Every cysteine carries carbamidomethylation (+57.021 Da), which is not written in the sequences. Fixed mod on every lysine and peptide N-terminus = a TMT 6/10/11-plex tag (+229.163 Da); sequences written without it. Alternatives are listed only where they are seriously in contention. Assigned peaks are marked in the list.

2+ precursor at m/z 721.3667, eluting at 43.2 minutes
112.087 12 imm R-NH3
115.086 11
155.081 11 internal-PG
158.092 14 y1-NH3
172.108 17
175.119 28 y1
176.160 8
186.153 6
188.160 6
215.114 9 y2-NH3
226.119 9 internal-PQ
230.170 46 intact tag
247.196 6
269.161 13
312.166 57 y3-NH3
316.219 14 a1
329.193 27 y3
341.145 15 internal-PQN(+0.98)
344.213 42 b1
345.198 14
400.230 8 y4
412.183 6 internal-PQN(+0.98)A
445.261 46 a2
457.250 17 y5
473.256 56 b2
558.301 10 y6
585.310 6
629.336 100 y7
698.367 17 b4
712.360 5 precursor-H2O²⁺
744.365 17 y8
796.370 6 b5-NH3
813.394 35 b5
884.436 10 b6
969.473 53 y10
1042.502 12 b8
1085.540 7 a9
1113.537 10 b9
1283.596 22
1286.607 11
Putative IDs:
1. NEPQN(+0.98)ATGAPGR (almost certain, 99%)
PTMs: deamidation on N5
Chemical formula: C56[13C]4H97N18[15N]O22
Theoretical neutral mass: 1440.7160 Da
Bond coverage: 9 of 11
Source protein: Ras-related protein Rab-5C (RAB5C, P51148)
Location: 185-196
Protein's organism: Homo sapiens
Residues the ladder does not order: P3-Q4, P10-G11

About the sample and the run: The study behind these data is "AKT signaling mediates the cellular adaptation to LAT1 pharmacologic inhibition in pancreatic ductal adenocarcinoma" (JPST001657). Sampled organism(s): Homo sapiens. Recorded for this sample: strain: MIA PaCa-2; material: cells. Protease for the digest: trypsin. The instrument was Q Exactive.